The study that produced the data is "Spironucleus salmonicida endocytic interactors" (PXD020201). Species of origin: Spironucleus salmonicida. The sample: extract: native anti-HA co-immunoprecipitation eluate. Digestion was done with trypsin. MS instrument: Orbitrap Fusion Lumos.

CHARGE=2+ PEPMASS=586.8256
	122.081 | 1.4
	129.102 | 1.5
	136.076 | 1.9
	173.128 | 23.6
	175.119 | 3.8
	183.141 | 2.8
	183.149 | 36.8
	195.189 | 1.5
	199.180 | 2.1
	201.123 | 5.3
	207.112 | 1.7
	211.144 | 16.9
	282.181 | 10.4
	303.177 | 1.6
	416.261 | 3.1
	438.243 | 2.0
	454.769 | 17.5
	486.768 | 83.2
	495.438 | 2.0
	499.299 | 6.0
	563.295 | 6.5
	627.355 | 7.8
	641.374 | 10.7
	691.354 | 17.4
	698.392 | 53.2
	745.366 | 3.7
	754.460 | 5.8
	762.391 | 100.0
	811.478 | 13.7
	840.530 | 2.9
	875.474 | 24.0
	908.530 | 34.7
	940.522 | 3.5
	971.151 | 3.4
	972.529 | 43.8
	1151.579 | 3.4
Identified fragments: 762.391: y_6 | 486.768: y_8²⁺ | 698.392: y_6-CH4SO | 972.529: y_8 | 183.149: IP-CO internal | 908.530: y_8-CH4SO | 875.474: y_7 | 173.128: a_2 | 454.769: y_8-CH4SO²⁺ | 691.354: y_5 | 211.144: IP internal | 811.478: y_7-CH4SO | 282.181: PIA internal | 627.355: y_5-CH4SO | 563.295: y_4 | 499.299: y_4-CH4SO | 201.123: b_2 | 175.119: y_1 | 745.366: y_6-NH3 | 416.261: y_3 | 438.243: y_7²⁺ | 303.177: y_2
Hits: {"SIPIAQM[Oxidation]LQR": 0.99}
Modifications: oxidation on M7 | Formula: C50H89N15O15S | Intensity explained: 92% | From protein: Uncharacterized protein (SS50377_14368, V6LYB5) | Location: 247-256 | Organism: Spironucleus salmonicida | Measured neutral mass: 1171.637 Da